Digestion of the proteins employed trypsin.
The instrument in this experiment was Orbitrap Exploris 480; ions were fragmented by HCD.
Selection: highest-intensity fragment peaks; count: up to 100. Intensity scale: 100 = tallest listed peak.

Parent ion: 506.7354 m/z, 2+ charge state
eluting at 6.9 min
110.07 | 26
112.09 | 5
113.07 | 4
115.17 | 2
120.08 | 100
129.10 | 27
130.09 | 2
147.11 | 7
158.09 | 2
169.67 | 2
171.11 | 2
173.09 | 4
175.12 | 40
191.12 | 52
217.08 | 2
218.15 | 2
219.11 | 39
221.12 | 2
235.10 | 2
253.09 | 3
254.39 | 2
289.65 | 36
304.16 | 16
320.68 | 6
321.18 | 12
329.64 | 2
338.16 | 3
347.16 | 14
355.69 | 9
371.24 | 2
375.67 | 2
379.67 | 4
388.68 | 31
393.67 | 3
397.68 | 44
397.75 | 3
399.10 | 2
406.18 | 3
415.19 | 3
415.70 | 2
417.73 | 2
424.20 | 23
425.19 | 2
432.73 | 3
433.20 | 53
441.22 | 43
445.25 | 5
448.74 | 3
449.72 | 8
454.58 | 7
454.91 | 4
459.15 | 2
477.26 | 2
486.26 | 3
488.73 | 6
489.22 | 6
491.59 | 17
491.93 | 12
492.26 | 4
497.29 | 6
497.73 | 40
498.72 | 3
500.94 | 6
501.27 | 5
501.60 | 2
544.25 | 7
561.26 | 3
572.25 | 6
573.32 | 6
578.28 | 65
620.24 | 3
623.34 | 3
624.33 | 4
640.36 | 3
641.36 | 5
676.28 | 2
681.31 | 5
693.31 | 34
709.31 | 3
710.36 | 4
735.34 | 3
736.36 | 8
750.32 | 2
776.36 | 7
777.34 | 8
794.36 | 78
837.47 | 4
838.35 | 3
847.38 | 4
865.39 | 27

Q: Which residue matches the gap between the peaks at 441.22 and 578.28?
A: Gap: 137.06 | Match: histidine (H) | Residue mass: 137.06

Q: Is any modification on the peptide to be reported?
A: No, nothing to report.

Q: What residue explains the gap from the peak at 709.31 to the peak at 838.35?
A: That is a gap of 129.04, so it matches glutamate (E) (residue mass 129.04).

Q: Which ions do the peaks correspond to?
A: 175.12: y1 +R, 304.16: y2 +E, 441.22: y3 +H, 578.28: y4 +H, 289.65: y4^2, 693.31: y5 +D, 347.16: y5^2, 794.36: y6 +T, 397.68: y6^2, 865.39: y7 +A, 433.20: y7^2, 219.11: b2 +FA, 572.25: b5 +TDH, 709.31: b6 +H, 838.35: b7 +E, 158.09: y1-17, 424.20: y3-17, 561.26: y4-17, 676.28: y5-17, 777.34: y6-17, 388.68: y6-18^2, 847.38: y7-18, 191.12: a2, 544.25: a5, 681.31: a6, 497.73: precursor-18^2, 173.09: internal-AT, 217.08: internal-TD, 253.09: internal-DH, 110.07: Imm-H, 112.09: Imm-R-17, 120.08: Imm-F

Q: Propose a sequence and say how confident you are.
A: FATDHHER
Match probability: 0.99

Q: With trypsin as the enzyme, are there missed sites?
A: The peptide contains none.